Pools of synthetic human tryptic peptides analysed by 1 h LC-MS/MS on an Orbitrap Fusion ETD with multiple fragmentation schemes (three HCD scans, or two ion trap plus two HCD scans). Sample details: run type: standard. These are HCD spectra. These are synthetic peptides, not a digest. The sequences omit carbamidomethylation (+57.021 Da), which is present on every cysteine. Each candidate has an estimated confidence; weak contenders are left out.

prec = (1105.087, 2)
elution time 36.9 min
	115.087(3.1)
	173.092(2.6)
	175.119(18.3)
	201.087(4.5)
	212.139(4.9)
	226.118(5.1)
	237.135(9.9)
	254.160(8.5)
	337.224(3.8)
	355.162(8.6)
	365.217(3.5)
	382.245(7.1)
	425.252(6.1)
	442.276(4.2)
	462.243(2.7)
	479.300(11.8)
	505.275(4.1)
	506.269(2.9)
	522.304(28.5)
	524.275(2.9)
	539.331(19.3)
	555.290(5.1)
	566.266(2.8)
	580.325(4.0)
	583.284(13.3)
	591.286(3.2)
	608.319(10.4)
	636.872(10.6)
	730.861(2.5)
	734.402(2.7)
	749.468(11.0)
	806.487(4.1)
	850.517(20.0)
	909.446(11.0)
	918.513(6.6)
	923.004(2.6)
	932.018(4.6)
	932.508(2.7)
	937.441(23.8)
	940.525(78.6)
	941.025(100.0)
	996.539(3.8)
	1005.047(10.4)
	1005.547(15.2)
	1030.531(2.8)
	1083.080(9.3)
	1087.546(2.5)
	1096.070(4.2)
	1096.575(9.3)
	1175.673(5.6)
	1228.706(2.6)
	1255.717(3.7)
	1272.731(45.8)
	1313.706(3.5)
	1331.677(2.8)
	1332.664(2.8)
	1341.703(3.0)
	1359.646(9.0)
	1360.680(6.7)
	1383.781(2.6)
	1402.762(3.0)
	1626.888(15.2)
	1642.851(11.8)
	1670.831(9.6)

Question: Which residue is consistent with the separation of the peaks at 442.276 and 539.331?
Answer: Gap: 97.055 | Match: proline (P) | Residue mass: 97.053

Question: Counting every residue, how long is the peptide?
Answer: 20 residues long.

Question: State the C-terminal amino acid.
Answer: R = arginine.

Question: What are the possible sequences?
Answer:
#1 AEEPRPQEPPVETPLPPGLR - 99%

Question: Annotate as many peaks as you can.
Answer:
ion	m/z
a2	173.092
y1	175.119
b2	201.087
internal-PQ	226.118
internal-PR	254.160
internal-PQE	355.162
internal-LPPG	365.217
y4-NH3	425.252
y4	442.276
y5-NH3	522.304
internal-PPVET	524.275
y5	539.331
a5	555.290
b5	583.284
internal-PRPQE	608.319
y12^2+	636.872
b13^2+	730.861
y7	749.468
y8	850.517
a8	909.446
y17-NH3^2+	932.018
b8	937.441
y17^2+	940.525
y17^2+ iso1	941.025
y18-NH3^2+	996.539
y18^2+	1005.047
y18^2+ iso1	1005.547
parent-H2O^2+	1096.070
parent-NH3^2+	1096.575
y11	1175.673
y12-NH3	1255.717
y12	1272.731
b12	1359.646
y13-H2O	1383.781
y15	1626.888
a15	1642.851
b15	1670.831

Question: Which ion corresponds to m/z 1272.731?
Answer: m/z 1272.731 is due to y12, that is, the last 12 residues (PPVETPLPPGLR), charge 1+.